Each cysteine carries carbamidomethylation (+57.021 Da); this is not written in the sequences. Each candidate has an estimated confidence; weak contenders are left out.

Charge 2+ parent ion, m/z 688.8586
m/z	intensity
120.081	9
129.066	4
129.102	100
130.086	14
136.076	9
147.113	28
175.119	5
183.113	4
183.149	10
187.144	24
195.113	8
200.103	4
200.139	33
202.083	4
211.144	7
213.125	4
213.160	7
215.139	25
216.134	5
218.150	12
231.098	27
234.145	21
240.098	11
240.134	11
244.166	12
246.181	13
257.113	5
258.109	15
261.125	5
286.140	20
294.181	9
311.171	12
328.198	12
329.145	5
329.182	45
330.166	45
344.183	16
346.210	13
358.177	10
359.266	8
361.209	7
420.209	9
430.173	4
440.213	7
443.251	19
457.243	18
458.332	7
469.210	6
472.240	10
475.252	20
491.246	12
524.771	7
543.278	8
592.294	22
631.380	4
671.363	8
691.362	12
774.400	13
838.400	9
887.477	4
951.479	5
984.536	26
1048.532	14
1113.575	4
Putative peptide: AKEPLM[+15.9949]VTAGESK - firm, 99%
PTMs: oxidation on M6
Elemental formula: C58H101N15O21S
Precursor error: +0.7 ppm
Cleavages seen: 10 of 12
Protein: Small ribosomal subunit protein uS9 (rpsI, Q73PE6)
Order not fixed by the main ion series: A1-K2, G10-E11
Assigned peaks:
147.113 → y1 +K
234.145 → y2 +S
420.209 → y4 +GE
491.246 → y5 +A
592.294 → y6 +T
691.362 → y7 +V
838.400 → y8 +M[+15.9949]
951.479 → y9 +L
1048.532 → y10 +P
524.771 → y10^2
200.139 → b2 +AK
329.182 → b3 +E
129.102 → y1-H2O
130.086 → y1-NH3
216.134 → y2-H2O
774.400 → y8-CH4SO
984.536 → y10-CH4SO
1113.575 → y11-CH4SO
183.113 → b2-NH3
311.171 → b3-H2O
240.098 → AGE-H2O internal
258.109 → AGE internal
358.177 → PLM[+15.9949] internal

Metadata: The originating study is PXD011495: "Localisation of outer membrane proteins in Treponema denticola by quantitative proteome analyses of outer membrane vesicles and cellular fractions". In terms of species, the sample is from Treponema denticola ATCC 35405. Experimental condition: strain: ATCC 35405. Proteins were cut into peptides with trypsin. The spectra come from Q Exactive, and fragmentation was by HCD.